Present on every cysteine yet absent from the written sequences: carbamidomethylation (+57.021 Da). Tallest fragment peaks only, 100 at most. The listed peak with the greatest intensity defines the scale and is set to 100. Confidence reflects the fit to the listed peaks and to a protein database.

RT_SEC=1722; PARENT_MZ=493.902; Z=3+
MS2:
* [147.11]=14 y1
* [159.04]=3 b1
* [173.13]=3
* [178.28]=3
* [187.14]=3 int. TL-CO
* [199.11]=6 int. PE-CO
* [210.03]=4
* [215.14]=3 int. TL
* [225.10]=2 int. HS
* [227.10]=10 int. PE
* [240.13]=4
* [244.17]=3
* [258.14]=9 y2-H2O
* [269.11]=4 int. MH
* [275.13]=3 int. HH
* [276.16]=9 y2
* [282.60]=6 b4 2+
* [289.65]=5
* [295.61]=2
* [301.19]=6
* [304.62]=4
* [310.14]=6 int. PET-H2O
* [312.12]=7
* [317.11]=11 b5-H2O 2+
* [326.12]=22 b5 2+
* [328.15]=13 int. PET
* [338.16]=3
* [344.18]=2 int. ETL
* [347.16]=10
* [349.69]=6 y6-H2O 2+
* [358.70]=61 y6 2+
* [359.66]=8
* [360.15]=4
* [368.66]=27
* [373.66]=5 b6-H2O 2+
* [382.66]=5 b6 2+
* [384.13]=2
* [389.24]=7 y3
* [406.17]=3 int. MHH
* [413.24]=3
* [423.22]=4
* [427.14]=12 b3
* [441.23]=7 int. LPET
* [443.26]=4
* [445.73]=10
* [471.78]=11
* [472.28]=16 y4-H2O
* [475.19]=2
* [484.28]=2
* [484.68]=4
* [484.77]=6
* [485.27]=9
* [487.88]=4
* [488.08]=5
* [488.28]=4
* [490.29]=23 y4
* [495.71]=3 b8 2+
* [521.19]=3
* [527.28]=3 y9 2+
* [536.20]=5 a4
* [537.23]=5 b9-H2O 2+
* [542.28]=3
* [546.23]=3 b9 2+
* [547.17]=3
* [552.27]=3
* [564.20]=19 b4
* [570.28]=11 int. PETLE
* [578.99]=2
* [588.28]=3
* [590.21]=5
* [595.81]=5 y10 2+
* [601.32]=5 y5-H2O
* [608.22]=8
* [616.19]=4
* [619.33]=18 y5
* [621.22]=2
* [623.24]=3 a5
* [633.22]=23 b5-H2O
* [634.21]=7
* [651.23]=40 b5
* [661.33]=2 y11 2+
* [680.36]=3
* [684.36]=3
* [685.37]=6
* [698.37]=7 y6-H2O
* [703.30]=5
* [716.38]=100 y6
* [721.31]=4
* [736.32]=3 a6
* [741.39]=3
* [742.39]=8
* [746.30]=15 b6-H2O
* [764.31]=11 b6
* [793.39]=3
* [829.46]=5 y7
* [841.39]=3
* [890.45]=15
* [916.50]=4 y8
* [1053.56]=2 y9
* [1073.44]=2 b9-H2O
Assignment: (carb)-DMHHSLPETLEK
Certainty: very likely, 90%
Formula: C62H98N18O22S; Calculated mass: 1478.6824 Da; Observed mass: 1478.684 Da; Stretches of unproven order: none

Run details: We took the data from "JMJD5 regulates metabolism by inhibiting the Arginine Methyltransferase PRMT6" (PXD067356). Organisms in this study: Homo sapiens and Mus musculus. Sample conditions: genotype: JMJD5 wild type. The protease used was trypsin. Instrument: Orbitrap Fusion Lumos; fragmentation: HCD.